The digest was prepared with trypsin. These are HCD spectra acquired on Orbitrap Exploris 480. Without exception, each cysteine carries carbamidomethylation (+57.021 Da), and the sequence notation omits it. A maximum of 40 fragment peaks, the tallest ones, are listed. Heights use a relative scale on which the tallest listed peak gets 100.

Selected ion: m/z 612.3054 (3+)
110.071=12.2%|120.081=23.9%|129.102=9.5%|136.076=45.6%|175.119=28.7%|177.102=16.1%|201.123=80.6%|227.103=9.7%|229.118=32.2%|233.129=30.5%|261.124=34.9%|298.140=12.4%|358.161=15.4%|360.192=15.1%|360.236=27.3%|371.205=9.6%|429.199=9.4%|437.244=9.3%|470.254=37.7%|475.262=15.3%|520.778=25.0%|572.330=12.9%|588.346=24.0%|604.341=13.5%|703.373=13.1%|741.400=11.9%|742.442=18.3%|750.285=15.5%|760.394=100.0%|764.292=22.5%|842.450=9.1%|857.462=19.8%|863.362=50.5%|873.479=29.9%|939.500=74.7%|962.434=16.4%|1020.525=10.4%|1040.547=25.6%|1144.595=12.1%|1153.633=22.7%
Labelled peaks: y1 at 175.119, y3 at 360.236, y4 at 475.262, y5 at 588.346, y6 at 703.373, y7 at 760.394, y8 at 873.479, y8²⁺ at 437.244, y11 at 1144.595, b8 at 863.362, b9 at 962.434, int PEA at 298.140, imm Y at 136.076
ID: VPEAYMGDVIGDIN(+0.98)GKR 90%
Modifications: deamidation on N14 | Formula: C79H127N21O27S | Theoretical neutral mass: 1833.8931 Da | Mass error: +0.7 ppm | Intensity explained: 38% | Cleavages seen: 9 of 16 | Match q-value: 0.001 | Neutral mass: 1833.894 Da | Order not shown by the fragments: V1-M6, G7-D8, G15-K16